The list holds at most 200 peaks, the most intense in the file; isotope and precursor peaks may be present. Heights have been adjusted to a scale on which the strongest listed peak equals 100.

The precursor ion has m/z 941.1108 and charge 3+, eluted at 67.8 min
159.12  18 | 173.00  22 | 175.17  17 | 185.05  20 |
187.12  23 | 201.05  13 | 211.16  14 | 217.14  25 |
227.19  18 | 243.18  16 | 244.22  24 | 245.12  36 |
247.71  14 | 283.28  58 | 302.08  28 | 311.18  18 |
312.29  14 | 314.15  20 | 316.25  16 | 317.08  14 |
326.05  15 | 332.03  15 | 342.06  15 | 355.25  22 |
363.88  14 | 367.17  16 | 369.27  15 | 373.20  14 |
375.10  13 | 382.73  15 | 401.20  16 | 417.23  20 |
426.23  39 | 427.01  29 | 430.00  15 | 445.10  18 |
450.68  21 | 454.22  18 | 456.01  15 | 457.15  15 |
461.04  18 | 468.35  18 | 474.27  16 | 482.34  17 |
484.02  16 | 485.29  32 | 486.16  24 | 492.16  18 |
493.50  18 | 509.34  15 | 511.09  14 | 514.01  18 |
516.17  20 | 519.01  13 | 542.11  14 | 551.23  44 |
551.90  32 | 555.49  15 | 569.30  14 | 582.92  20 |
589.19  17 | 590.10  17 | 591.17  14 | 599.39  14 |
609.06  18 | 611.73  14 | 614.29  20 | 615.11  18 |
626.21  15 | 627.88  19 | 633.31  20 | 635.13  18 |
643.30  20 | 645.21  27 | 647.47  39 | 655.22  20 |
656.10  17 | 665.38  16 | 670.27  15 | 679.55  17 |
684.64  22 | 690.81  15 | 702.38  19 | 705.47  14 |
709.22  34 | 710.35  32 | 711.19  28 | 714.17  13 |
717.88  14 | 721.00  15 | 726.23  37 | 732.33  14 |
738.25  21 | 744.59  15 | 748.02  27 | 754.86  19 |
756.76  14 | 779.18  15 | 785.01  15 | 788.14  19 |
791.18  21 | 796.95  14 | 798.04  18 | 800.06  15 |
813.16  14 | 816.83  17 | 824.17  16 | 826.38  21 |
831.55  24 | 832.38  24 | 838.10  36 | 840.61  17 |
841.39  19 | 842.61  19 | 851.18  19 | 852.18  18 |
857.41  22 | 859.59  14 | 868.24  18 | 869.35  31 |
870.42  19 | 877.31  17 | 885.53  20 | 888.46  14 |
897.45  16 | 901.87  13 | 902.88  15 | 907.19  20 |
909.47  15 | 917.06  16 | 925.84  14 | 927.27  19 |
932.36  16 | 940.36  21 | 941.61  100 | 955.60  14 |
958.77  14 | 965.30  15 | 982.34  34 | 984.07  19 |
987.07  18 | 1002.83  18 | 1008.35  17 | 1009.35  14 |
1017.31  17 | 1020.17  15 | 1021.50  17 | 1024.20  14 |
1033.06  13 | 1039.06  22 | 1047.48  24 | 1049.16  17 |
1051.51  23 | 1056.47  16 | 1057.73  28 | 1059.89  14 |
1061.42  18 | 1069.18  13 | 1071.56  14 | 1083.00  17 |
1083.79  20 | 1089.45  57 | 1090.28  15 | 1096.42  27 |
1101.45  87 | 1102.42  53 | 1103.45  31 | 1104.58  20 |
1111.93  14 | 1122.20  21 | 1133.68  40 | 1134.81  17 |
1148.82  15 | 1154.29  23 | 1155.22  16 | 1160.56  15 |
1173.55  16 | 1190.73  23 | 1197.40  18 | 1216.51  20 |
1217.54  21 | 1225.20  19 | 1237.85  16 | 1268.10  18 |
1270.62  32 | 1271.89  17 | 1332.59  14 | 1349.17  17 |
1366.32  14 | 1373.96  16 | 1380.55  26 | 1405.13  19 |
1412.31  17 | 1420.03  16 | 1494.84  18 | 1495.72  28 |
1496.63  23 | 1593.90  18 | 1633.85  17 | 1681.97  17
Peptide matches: {"YFPM[+15.9949]SLSDLASVDYDPFMHLESLK": "strong, 90%"}
Monoisotopic mass: 2820.3027 Da
Share of listed intensity explained: 12%
From protein: Ral GTPase-activating protein subunit alpha-1 (RALGAPA1, Q6GYQ0)
Species: Homo sapiens
Neutral mass: 2820.311 Da
Order not shown by the fragments: Y1-F2, P3-S11, D13-Y14, H19-L20, E21-K24
Peak labels:
m/z 1101.45: y9
m/z 283.28: a2
m/z 1102.42: y9 M+1
m/z 551.23: y9²⁺
m/z 726.23: y6
m/z 838.10: y22³⁺
m/z 748.02: y12²⁺
m/z 857.41: y7
m/z 1216.51: y10
m/z 1494.84: y12
m/z 1593.90: y13
m/z 311.18: b2
m/z 1173.55: b20²⁺
m/z 909.47: b16²⁺

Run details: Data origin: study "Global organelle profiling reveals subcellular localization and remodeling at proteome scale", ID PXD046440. The study's record names Homo sapiens and Human coronavirus OC43. Conditions of this sample: strain: HEK293; material: cells. Digestion protease: trypsin. The spectra come from Orbitrap Fusion Lumos, and fragmentation was by HCD. Fragments were measured at unit resolution, so match them within 0.5 m/z.